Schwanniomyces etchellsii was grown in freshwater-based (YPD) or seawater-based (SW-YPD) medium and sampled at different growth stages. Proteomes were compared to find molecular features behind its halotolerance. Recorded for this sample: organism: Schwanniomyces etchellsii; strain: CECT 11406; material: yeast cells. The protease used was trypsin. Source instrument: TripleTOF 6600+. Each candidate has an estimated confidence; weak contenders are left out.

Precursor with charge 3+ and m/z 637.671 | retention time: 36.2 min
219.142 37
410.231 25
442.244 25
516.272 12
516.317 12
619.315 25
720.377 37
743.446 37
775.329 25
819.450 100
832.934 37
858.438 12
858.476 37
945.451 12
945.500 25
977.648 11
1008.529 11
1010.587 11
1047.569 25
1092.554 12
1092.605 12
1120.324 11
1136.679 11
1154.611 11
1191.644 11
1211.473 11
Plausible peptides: {"LRDSFTVFSDLNDLLR": 0.90}
Formula: C85H135N23O27 | Share of listed intensity explained: 54% | Cleavages seen: 7 of 15 | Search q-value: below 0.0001 | Residues whose order the peaks leave open: L1-F5, L11-N12, D13-R16
Fragment matches:
219.142 37 ?
410.231 25 b7^2
442.244 25 ?
516.272 12 ?
516.317 12 y4
619.315 25 b5
720.377 37 b6
743.446 37 y6
775.329 25 ?
819.450 100 b7
832.934 37 ?
858.438 12 ?
858.476 37 y7
945.451 12 ?
945.500 25 y8
977.648 11 ?
1008.529 11 ?
1010.587 11 ?
1047.569 25 ?
1092.554 12 y9
1092.605 12 ?
1120.324 11 ?
1136.679 11 ?
1154.611 11 ?
1191.644 11 y10
1211.473 11 ?